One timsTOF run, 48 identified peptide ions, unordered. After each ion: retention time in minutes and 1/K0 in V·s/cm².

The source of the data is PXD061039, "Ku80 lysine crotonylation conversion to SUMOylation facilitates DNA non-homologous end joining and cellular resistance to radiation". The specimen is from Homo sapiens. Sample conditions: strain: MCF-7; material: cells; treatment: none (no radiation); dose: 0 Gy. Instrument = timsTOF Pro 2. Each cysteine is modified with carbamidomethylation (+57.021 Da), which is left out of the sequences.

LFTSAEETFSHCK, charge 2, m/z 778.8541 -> 1/K0 1.098, RT 23.0 min
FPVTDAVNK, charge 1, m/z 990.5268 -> 1/K0 1.120, RT 17.2 min
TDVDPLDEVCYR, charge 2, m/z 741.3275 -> 1/K0 1.020, RT 43.6 min
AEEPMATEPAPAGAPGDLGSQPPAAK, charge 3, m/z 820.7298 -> 1/K0 1.112, RT 33.1 min
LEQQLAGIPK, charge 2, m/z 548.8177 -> 1/K0 0.895, RT 22.9 min
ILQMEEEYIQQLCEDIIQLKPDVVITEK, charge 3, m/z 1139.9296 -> 1/K0 1.145, RT 86.8 min
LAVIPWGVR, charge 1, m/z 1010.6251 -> 1/K0 1.229, RT 42.7 min
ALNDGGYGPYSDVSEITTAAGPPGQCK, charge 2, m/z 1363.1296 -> 1/K0 1.347, RT 51.2 min
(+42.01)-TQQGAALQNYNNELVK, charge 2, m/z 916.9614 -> 1/K0 1.217, RT 40.9 min
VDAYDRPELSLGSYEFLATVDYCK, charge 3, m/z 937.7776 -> 1/K0 1.004, RT 73.3 min
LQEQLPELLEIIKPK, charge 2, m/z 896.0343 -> 1/K0 1.198, RT 72.1 min
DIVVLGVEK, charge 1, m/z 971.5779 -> 1/K0 1.177, RT 37.7 min
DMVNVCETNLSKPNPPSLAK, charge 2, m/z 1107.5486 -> 1/K0 1.319, RT 37.8 min
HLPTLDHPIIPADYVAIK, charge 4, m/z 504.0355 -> 1/K0 0.828, RT 53.9 min
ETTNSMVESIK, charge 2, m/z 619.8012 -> 1/K0 0.947, RT 17.0 min
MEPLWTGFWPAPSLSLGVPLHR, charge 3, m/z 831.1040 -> 1/K0 0.943, RT 84.3 min
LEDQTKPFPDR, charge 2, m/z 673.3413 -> 1/K0 0.961, RT 9.6 min
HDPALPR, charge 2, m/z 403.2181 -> 1/K0 0.761, RT 3.7 min
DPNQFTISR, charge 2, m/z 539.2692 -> 1/K0 0.859, RT 18.9 min
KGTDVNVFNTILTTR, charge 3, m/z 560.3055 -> 1/K0 0.806, RT 50.4 min
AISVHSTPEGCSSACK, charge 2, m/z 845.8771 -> 1/K0 1.072, RT 6.4 min
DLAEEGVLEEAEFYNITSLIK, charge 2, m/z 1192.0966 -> 1/K0 1.274, RT 87.8 min
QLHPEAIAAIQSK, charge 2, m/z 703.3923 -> 1/K0 1.013, RT 20.3 min
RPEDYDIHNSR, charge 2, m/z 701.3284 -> 1/K0 0.968, RT 2.6 min
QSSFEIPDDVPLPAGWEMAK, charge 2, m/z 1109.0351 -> 1/K0 1.239, RT 77.4 min
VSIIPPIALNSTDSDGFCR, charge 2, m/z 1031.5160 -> 1/K0 1.193, RT 69.1 min
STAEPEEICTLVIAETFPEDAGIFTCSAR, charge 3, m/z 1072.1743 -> 1/K0 1.098, RT 83.7 min
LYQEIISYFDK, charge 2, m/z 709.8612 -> 1/K0 1.040, RT 64.7 min
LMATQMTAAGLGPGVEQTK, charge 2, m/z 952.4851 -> 1/K0 1.166, RT 39.8 min
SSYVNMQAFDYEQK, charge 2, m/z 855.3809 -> 1/K0 1.079, RT 39.6 min
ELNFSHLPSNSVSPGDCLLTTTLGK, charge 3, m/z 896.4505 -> 1/K0 0.995, RT 63.9 min
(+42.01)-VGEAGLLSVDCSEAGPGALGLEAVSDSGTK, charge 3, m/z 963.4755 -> 1/K0 1.249, RT 77.1 min
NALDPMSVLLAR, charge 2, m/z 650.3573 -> 1/K0 0.975, RT 69.1 min
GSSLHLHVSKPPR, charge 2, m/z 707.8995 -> 1/K0 1.004, RT 5.9 min
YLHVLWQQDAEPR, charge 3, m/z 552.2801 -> 1/K0 0.826, RT 34.1 min
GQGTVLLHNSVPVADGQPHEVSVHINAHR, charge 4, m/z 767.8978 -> 1/K0 1.030, RT 28.2 min
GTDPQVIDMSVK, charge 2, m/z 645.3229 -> 1/K0 0.936, RT 29.0 min
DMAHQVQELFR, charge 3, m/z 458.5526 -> 1/K0 0.790, RT 49.2 min
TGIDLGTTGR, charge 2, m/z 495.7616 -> 1/K0 0.818, RT 16.0 min
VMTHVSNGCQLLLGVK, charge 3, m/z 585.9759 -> 1/K0 0.837, RT 33.6 min
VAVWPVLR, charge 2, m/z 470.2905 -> 1/K0 0.805, RT 46.7 min
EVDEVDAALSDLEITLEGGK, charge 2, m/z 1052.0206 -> 1/K0 1.220, RT 85.3 min
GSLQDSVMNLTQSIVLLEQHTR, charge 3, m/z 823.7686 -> 1/K0 1.062, RT 82.1 min
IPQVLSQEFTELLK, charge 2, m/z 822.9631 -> 1/K0 1.106, RT 78.0 min
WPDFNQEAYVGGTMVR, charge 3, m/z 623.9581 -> 1/K0 0.893, RT 58.1 min
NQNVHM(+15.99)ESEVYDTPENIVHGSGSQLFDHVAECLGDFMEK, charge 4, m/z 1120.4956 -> 1/K0 1.060, RT 78.5 min
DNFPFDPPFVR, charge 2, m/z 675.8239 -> 1/K0 0.930, RT 69.5 min
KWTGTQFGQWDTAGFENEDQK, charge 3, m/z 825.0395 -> 1/K0 0.955, RT 44.6 min